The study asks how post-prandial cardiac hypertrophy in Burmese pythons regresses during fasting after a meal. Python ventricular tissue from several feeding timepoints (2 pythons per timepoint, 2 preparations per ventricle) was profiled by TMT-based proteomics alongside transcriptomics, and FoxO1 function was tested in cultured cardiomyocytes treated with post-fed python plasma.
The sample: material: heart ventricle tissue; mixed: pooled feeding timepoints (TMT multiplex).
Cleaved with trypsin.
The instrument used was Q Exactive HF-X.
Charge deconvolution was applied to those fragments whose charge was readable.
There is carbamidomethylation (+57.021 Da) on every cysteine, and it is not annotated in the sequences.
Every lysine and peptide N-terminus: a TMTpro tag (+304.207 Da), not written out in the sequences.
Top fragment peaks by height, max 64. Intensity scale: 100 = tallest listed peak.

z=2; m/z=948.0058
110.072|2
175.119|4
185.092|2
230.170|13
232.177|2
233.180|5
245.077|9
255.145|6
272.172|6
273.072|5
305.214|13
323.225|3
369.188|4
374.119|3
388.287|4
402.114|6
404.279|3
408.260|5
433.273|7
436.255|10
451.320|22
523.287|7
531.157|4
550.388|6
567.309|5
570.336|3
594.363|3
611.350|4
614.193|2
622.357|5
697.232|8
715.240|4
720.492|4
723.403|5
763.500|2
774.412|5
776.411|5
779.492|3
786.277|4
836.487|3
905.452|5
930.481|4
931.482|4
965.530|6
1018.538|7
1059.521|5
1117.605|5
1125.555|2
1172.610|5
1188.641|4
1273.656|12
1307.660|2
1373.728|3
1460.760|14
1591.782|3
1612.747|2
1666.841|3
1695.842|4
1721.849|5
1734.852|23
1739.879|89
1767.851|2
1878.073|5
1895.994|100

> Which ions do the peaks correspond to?
ion	m/z
y(1)	175.12
y(2)	272.17
y(5)	570.34
y(8)	930.48
y(9)	1059.52
y(10)	1172.61
y(11)	1273.66
b(1)	436.26
b(2)	523.29
b(3)	622.36
b(4)	723.40
b(5)	836.49
b(6)	965.53
b(7)	1125.56
y(2)-NH3	255.15
y(3)-NH3	369.19
b(9)-H2O	1307.66
a(1)	408.26
a(3)	594.36
whole tag	305.21
y(8) M+1	931.48

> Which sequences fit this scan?
1. MSVTLECTVLANPR [99%]

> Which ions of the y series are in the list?
y1, y2, y5, y8, y9, y10 and y11.